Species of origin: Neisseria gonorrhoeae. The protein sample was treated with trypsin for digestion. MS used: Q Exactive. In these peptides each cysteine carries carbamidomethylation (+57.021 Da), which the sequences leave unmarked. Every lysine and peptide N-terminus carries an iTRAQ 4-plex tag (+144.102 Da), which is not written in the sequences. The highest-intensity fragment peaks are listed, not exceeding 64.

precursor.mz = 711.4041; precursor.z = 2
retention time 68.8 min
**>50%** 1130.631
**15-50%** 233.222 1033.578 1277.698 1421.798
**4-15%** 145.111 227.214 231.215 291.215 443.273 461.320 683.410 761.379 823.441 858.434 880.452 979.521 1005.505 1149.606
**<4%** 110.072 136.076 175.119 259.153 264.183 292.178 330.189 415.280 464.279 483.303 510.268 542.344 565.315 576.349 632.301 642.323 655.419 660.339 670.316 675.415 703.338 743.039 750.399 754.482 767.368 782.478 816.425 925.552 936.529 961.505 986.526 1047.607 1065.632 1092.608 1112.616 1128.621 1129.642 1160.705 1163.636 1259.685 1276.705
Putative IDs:
1. NALVIGAETFSR [0.90]
Modified residues: only the fixed ones
Elemental formula: C60[13C]3H104N17[15N]O19
Theoretical neutral mass: 1420.7796 Da
Precursor mass error: +9.9 ppm
Backbone bonds with an ion: 7 of 11
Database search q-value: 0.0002
Measured neutral mass: 1420.794 Da
Order not fixed by the main ion series: G6-E8, T9-S11
Peak identities:
145.111  whole tag
175.119  y1+
259.153  b1+
330.189  b2+
415.280  a3+
443.273  b3+
510.268  y4+
542.344  b4+
655.419  b5+
767.368  y7+
880.452  y8+
961.505  y9-H2O+
979.521  y9+
1092.608  y10+
1163.636  y11+